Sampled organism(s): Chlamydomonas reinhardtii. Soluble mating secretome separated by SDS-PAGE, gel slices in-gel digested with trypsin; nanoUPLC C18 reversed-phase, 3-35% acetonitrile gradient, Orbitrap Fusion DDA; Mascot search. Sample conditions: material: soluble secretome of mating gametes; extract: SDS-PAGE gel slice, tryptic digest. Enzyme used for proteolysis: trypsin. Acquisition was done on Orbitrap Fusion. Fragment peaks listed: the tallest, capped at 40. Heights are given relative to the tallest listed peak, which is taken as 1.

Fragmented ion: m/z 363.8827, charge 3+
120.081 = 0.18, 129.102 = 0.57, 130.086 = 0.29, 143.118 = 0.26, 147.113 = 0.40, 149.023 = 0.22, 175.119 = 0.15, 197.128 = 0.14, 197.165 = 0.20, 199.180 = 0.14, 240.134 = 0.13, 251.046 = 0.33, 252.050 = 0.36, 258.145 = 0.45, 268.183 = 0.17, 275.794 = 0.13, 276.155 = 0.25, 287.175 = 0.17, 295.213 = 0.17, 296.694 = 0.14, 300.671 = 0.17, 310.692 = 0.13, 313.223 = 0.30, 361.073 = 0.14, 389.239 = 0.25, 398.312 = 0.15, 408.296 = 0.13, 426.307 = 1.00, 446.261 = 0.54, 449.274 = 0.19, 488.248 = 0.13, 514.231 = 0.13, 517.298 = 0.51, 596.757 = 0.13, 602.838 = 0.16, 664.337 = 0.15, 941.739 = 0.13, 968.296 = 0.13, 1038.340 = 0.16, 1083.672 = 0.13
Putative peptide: KALIM(ox)AGLEK (confidence 99%)
PTMs: oxidation on M5
Chemical formula: C48H88N12O14S
Calculated monoisotopic mass: 1088.6264 Da
Precursor error: -0.1 ppm
Intensity explained: 55%
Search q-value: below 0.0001
Fragment ions: 129.102 is y1-H2O, 130.086 is y1-NH3, 147.113 is y1, 258.145 is y2-H2O, 276.155 is y2, 287.175 is b5^2, 295.213 is b3-H2O, 313.223 is b3, 389.239 is y3, 398.312 is a4, 408.296 is b4-H2O, 426.307 is b4, 446.261 is y4, 517.298 is y5, 664.337 is y6